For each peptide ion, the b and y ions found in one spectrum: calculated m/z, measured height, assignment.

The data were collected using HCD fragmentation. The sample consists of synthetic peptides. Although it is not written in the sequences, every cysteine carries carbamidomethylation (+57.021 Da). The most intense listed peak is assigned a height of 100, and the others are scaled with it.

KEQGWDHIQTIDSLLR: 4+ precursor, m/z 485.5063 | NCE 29
175.119 → 30 = y1
244.663 → 4 = y4^2+
288.203 → 54 = y2
302.177 → 3 = y5^2+
315.156 → 2 = b5^2+
386.203 → 3 = b3
401.287 → 26 = y3
408.532 → 5 = b10^3+
441.199 → 17 = b7^2+
443.225 → 2 = b4
488.319 → 53 = y4
497.741 → 14 = b8^2+
561.770 → 59 = b9^2+
603.346 → 100 = y5
612.294 → 80 = b10^2+
668.836 → 8 = b11^2+
726.349 → 8 = b12^2+
744.331 → 4 = b6
769.865 → 4 = b13^2+
881.390 → 4 = b7
994.474 → 6 = b8

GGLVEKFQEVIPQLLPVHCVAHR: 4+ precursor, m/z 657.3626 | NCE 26
175.119 → 2 = y1
228.134 → 4 = b3
327.203 → 3 = b4
390.190 → 1 = y6^2+
430.237 → 1 = b8^2+
456.245 → 2 = b5
476.263 → 43 = y12^3+
488.251 → 5 = y8^2+
494.759 → 11 = b9^2+
513.957 → 4 = y13^3+
544.293 → 11 = b10^2+
544.793 → 8 = y9^2+
584.340 → 2 = b6
600.835 → 3 = b11^2+
601.335 → 9 = y10^2+
642.314 → 3 = y5
665.364 → 4 = y11^2+
713.890 → 100 = y12^2+
724.402 → 1 = y18^3+
731.409 → 2 = b7
767.416 → 5 = y19^3+
770.432 → 7 = y13^2+
779.373 → 2 = y6
800.439 → 7 = y20^3+
819.967 → 2 = y14^2+
859.467 → 2 = b8
975.494 → 12 = y8
988.510 → 13 = b9
1022.051 → 1 = y17^2+
1087.578 → 18 = b10
1088.578 → 13 = y9
1200.662 → 9 = b11
1201.662 → 8 = y10

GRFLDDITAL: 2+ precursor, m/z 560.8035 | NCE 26
132.102 → 38 = y1
203.139 → 71 = y2
214.130 → 1 = b2
304.187 → 17 = y3
352.672 → 4 = b6^2+
361.198 → 1 = b3
409.214 → 10 = b7^2+
417.271 → 1 = y4
459.738 → 38 = b8^2+
474.282 → 5 = b4
495.256 → 13 = b9^2+
589.309 → 12 = b5
704.336 → 58 = b6
817.420 → 76 = b7
918.468 → 100 = b8
989.505 → 63 = b9

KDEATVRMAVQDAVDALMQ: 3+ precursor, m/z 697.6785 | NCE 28
147.076 → 100 = y1
244.129 → 7 = b2
278.117 → 30 = y2
391.201 → 2 = y3
615.319 → 3 = b11^2+
672.832 → 5 = b12^2+
708.351 → 12 = b13^2+
757.885 → 11 = b14^2+
815.399 → 22 = b15^2+
850.917 → 57 = b16^2+
907.459 → 52 = b17^2+
972.979 → 27 = b18^2+

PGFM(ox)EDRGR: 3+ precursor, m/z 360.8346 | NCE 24
155.081 → 7 = b2
175.119 → 2 = y1
194.624 → 11 = y3^2+
232.140 → 2 = y2
252.138 → 22 = y4^2+
302.150 → 2 = b3
316.659 → 2 = y5^2+
388.242 → 3 = y3
390.177 → 4 = y6^2+
449.185 → 2 = b4
463.711 → 18 = y7^2+
492.222 → 100 = y8^2+
578.228 → 3 = b5
632.311 → 1 = y5
693.255 → 1 = b6

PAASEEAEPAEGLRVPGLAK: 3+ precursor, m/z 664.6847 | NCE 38
147.113 → 30 = y1
169.097 → 100 = b2
218.150 → 25 = y2
240.134 → 42 = b3
327.166 → 11 = b4
331.234 → 3 = y3
388.255 → 4 = y4
455.795 → 4 = y9^2+
456.209 → 7 = b5
485.308 → 23 = y5
520.317 → 2 = y10^2+
555.835 → 2 = y11^2+
584.377 → 3 = y6
585.251 → 8 = b6
604.362 → 62 = y12^2+
656.289 → 6 = b7
668.883 → 6 = y13^2+
704.401 → 9 = y14^2+
740.478 → 5 = y7
754.373 → 1 = b15^2+
768.923 → 8 = y15^2+
785.331 → 6 = b8
831.410 → 2 = b17^2+
833.444 → 3 = y16^2+
853.562 → 2 = y8
876.960 → 5 = y17^2+
910.583 → 17 = y9
912.479 → 5 = y18^2+
947.997 → 3 = y19^2+
1039.626 → 10 = y10
1110.663 → 9 = y11
1207.716 → 75 = y12
1336.758 → 9 = y13
1407.795 → 8 = y14
1536.838 → 2 = y15

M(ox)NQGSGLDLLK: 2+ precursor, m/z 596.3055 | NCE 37
147.113 → 100 = y1
260.197 → 68 = y2
262.086 → 80 = b2
373.281 → 49 = y3
390.144 → 31 = b3
447.166 → 3 = b4
488.308 → 43 = y4
601.392 → 12 = y5
658.413 → 50 = y6
745.445 → 36 = y7
802.467 → 97 = y8
819.330 → 5 = b8
930.525 → 10 = y9
1044.568 → 13 = y10

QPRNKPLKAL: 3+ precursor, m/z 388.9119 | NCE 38
132.102 → 100 = y1
203.139 → 13 = y2
226.119 → 19 = b2
271.189 → 15 = y5^2+
331.234 → 44 = y3
382.220 → 51 = b3
417.751 → 10 = b7^2+
496.263 → 37 = b4
624.358 → 12 = b5
834.494 → 10 = b7

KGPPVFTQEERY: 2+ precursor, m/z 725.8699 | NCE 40
182.081 → 6 = y1
186.124 → 6 = b2
283.176 → 6 = b3
338.182 → 29 = y2
467.225 → 38 = y3
479.298 → 3 = b5
584.785 → 9 = y9^2+
596.267 → 10 = y4
626.366 → 2 = b6
633.312 → 32 = y10^2+
724.326 → 15 = y5
825.374 → 44 = y6
855.472 → 1 = b8
972.442 → 79 = y7
984.515 → 1 = b9
1071.510 → 33 = y8
1168.563 → 100 = y9
1265.616 → 7 = y10
1322.638 → 27 = y11

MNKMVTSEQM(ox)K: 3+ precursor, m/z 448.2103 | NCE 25
147.113 → 7 = y1
246.091 → 7 = b2
253.117 → 6 = b4^2+
276.128 → 1 = y4^2+
294.148 → 9 = y2
302.651 → 2 = b5^2+
319.644 → 12 = y5^2+
353.175 → 5 = b6^2+
370.168 → 21 = y6^2+
374.186 → 14 = b3
422.207 → 16 = y3
505.226 → 20 = b4
549.270 → 25 = y9^2+
551.249 → 22 = y4
604.295 → 19 = b5
606.292 → 100 = y10^2+
638.281 → 67 = y5
705.342 → 5 = b6
739.329 → 44 = y6
838.398 → 13 = y7
969.438 → 14 = y8

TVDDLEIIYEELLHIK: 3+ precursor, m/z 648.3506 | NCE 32
147.113 → 14 = y1
201.123 → 71 = b2
260.197 → 18 = y2
316.150 → 22 = b3
397.256 → 62 = y3
431.177 → 9 = b4
510.340 → 29 = y4
522.790 → 10 = y8^2+
544.261 → 6 = b5
579.332 → 4 = y9^2+
623.424 → 18 = y5
635.874 → 5 = y10^2+
673.304 → 17 = b6
752.466 → 30 = y6
756.937 → 2 = y12^2+
786.388 → 14 = b7
814.451 → 2 = y13^2+
871.964 → 8 = y14^2+
881.509 → 45 = y7
899.472 → 13 = b8
921.498 → 1 = y15^2+
1044.572 → 100 = y8
1157.656 → 65 = y9
1270.741 → 23 = y10
1399.783 → 9 = y11

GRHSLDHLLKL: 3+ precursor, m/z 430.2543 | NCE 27
132.102 → 100 = y1
176.098 → 3 = b3^2+
187.144 → 3 = y3^2+
219.614 → 4 = b4^2+
260.197 → 26 = y2
312.216 → 15 = y5^2+
333.670 → 21 = b6^2+
351.189 → 8 = b3
373.281 → 10 = y3
402.199 → 83 = b7^2+
438.221 → 10 = b4
458.741 → 81 = b8^2+
486.365 → 9 = y4
515.283 → 39 = b9^2+
551.305 → 6 = b5
579.331 → 31 = b10^2+
623.424 → 10 = y5
666.332 → 46 = b6
738.451 → 5 = y6
803.391 → 17 = b7
916.475 → 10 = b8
1029.559 → 5 = b9

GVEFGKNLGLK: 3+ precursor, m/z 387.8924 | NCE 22
147.113 → 7 = y1
157.097 → 27 = b2
260.197 → 2 = y2
286.140 → 3 = b3
317.218 → 8 = y3
336.724 → 2 = y6^2+
365.235 → 13 = y7^2+
430.302 → 3 = y4
438.769 → 44 = y8^2+
503.290 → 100 = y9^2+
544.345 → 6 = y5
552.824 → 1 = y10^2+
618.325 → 1 = b6
672.440 → 1 = y6
729.462 → 13 = y7
876.530 → 1 = y8